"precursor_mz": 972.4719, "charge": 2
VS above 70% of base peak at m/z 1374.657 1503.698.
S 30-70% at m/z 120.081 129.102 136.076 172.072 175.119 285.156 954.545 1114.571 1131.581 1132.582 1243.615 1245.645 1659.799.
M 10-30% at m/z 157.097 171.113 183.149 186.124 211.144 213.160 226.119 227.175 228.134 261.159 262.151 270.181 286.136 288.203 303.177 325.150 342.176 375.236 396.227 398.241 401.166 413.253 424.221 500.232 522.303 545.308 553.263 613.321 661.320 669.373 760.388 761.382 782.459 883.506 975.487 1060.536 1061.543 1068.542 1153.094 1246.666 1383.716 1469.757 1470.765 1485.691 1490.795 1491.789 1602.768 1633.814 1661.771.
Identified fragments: 1503.698: y12 | 1374.657: y11 | 1114.571: y9 | 1243.615: y10 | 172.072: b2 | 120.081: F immonium | 175.119: y1 | 1659.799: y14 | 129.102: int(GV-CO) | 285.156: b3 | 954.545: y8 | 669.373: y5 | 325.150: b4-NH3 | 522.303: y4 | 883.506: y7 | 342.176: b4 | 228.134: int(NI) | 270.181: int(IGV) | 171.113: int(IG) | 262.151: y2 | 261.159: int(LF) | 375.236: y3 | 157.097: int(GV) | 1602.768: y13 | 782.459: y6 | 1485.691: y12-H2O | 424.221: b5-NH3 | 553.263: b6-NH3
ID: GNIGVEMEC[Carbamidomethyl]ATLFFLSR
Posterior probability: 0.98
Modifications: carbamidomethylation on C9
Elemental formula: C85H134N22O26S2
Precursor error: +0.6 ppm
Share of listed intensity explained: 56%
Bond coverage: 15 of 16
Neutral mass: 1942.929 Da
Residues the ladder does not order: G1-N2

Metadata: Conditions of this sample: organism: Metallosphaera javensis and Candidatus Micrarchaeota ARM-1; material: whole cells; treatment: co-culture with symbiont ARM-1. For digestion, trypsin was used. Mass spectrometer Orbitrap Exploris 480, fragmentation HCD.